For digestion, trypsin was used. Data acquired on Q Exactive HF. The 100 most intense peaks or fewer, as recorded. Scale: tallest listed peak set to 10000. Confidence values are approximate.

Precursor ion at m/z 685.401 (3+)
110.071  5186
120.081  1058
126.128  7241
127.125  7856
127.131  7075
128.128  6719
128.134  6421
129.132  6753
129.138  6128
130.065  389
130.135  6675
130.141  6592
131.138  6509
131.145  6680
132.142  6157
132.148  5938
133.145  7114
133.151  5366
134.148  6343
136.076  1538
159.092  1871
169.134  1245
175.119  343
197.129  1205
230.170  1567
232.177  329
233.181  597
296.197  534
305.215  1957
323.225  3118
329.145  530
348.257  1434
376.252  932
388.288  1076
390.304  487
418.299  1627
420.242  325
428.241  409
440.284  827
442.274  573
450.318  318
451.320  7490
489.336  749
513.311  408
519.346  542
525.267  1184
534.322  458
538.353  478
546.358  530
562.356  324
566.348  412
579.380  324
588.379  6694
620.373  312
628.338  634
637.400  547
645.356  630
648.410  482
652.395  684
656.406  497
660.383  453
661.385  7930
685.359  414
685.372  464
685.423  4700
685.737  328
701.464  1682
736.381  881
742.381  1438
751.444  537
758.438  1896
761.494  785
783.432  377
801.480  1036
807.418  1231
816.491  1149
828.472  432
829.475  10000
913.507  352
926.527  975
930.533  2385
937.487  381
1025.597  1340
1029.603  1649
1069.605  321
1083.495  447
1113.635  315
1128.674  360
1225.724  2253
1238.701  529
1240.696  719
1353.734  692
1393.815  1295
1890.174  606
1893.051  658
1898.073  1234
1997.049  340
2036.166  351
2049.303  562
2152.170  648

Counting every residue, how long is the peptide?
14 amino acid residues.

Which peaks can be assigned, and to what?
110.07 (imm. H) | 126.13 (reporter ion) | 127.13 (reporter ion) | 127.13 (reporter ion) | 128.13 (reporter ion) | 128.13 (reporter ion) | 129.13 (reporter ion) | 129.14 (reporter ion) | 130.14 (reporter ion) | 130.14 (reporter ion) | 131.14 (reporter ion) | 131.15 (reporter ion) | 132.14 (reporter ion) | 132.15 (reporter ion) | 133.15 (reporter ion) | 133.15 (reporter ion) | 134.15 (reporter ion) | 169.13 (internal PV-CO) | 197.13 (internal PV) | 296.20 (internal PVV) | 305.22 (intact tag) | 329.15 (internal VND) | 390.30 (a1) | 418.30 (b1) | 451.32 (y1) | 489.34 (b2) | 525.27 (internal PVVND) | 546.36 (b3) | 588.38 (y2) | 661.39 (b4) | 701.46 (y3) | 758.44 (b5) | 783.43 (y12(2+)) | 801.48 (a6) | 816.49 (y4) | 829.48 (b6) | 913.51 (y5-NH3) | 926.53 (b7) | 930.53 (y5) | 1025.60 (b8) | 1029.60 (y6) | 1128.67 (y7) | 1225.72 (y8) | 1238.70 (b10) | 1353.73 (b11) | 1393.82 (y10)

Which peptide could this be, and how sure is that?
[TMTpro]-LAGDPAPVVNDIHK[TMTpro]
How sure: 0.99

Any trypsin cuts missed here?
It has none.

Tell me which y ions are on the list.
y1, y2, y3, y4, y5, y6, y7, y8, y10 and y12.